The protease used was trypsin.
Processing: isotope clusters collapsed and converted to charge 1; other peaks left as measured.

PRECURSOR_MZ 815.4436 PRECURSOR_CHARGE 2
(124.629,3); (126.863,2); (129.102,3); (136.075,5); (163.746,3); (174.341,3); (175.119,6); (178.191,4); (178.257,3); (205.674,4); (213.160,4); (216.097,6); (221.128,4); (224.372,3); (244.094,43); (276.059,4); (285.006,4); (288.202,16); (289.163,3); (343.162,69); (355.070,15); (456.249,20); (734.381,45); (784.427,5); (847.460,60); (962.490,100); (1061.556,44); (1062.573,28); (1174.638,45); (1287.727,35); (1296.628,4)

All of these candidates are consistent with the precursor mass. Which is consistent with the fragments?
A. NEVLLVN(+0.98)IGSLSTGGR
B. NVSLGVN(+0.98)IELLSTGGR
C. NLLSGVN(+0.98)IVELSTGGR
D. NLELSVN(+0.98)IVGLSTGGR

Answer: A
The b and y ions that match come to 11 for A, 2 for B, 2 for C and 2 for D.

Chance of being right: 0.99
Fragment ions: y1 at 175.119, internal VL at 213.160, a2 at 216.097, b2 at 244.094, y3 at 289.163, b3 at 343.162, b4 at 456.249, y8 at 734.381, y9 at 847.460, y10 at 962.490, y11 at 1061.556, y12 at 1174.638, y13 at 1287.727